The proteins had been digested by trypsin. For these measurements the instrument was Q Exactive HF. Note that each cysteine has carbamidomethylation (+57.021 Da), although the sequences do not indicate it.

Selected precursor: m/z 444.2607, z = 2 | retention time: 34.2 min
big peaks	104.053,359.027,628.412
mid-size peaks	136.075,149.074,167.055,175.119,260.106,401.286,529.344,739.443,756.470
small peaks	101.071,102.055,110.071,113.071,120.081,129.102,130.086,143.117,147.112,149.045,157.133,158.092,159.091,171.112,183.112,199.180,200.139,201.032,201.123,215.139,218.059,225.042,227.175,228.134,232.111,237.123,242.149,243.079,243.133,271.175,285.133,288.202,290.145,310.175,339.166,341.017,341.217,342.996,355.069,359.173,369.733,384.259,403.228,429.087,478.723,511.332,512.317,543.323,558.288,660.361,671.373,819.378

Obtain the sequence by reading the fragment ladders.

The precursor appears at m/z 444.2607 with charge 2+; its neutral mass is 886.507 Da.

y series read C-terminus first; origin at water plus a proton (19.018):
y1 175.119: +156.101 = R
y2 288.202: +113.083 = L/I
y3 401.286: +113.084 = L/I
y4 529.344: +128.058 = Q
y5 628.412: +99.068 = V
y6 756.470: +128.058 = Q
From the last y ion to the intact peptide (MH+): 131.04 = M

b series read N-terminus first; origin at a proton (1.007):
b2 260.106: +259.099 = tentatively C(+57.02) + V, or M + Q, order unknown
b3 359.173: +99.067 = V

Peptide: MQVQIIR | calculated mass: 886.506 Da. The ladders do not distinguish L from I.

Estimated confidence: very high
Annotation: 101.071 = immonium Q; 104.053 = immonium M; 158.092 = y1-NH3; 175.119 = y1; 199.180 = II-CO internal; 200.139 = QV-CO internal; 227.175 = II internal; 228.134 = QV internal; 232.111 = a2; 242.149 = QI internal; 243.079 = b2-NH3; 260.106 = b2; 271.175 = y2-NH3; 288.202 = y2; 341.217 = VQI internal; 359.173 = b3; 384.259 = y3-NH3; 401.286 = y3; 511.332 = y4-H2O; 512.317 = y4-NH3; 529.344 = y4; 628.412 = y5; 739.443 = y6-NH3; 756.470 = y6